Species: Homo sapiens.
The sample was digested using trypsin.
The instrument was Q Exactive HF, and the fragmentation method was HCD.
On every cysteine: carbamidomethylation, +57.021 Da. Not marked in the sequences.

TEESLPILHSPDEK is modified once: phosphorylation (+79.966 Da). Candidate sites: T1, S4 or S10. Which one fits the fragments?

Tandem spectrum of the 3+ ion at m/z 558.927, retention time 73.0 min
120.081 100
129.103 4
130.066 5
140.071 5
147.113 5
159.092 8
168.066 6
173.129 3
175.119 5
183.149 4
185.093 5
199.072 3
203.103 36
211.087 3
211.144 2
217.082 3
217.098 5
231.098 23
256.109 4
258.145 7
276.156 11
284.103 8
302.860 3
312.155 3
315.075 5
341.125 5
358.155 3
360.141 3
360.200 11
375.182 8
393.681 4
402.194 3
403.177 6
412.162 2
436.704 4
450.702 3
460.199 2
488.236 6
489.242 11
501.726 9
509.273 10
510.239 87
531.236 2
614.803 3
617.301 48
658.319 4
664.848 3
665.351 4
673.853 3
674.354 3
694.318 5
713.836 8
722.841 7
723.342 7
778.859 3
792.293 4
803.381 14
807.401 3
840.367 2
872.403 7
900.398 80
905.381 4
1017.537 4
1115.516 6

The modification is on S10: TEESLPILHS[+79.9663]PDEK. Agreement with y6 at 792.293, y7 at 905.381 and y9 at 1115.516 is found for S10 but not for S4. S10 fits b2 at 231.098, y12++ at 722.841 and y9 at 1115.516; the alternative, T1, fails to.

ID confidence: confident, 99%
Marked peaks: y1 +K (147.113), y2 +E (276.156), y4 +PD (488.236), y6 +HS[+79.9663] (792.293), y7 +L (905.381), y9 +PI (1115.516), y10++ +L (614.803), y11++ +S (658.319), y12++ +E (722.841), b2 +TE (231.098), b3 +E (360.141), y1-H2O (129.103), y2-H2O (258.145), y6-H3PO4 (694.318), y7-H3PO4 (807.401), y9-H3PO4 (1017.537), y9-H3PO4++ (509.273), y12-H3PO4++ (673.853), y12-H2O++ (713.836), a2 (203.103), internal ILHS[+79.9663] (531.236), y12-H3PO4++ isotope (674.354), y12++ isotope (723.342)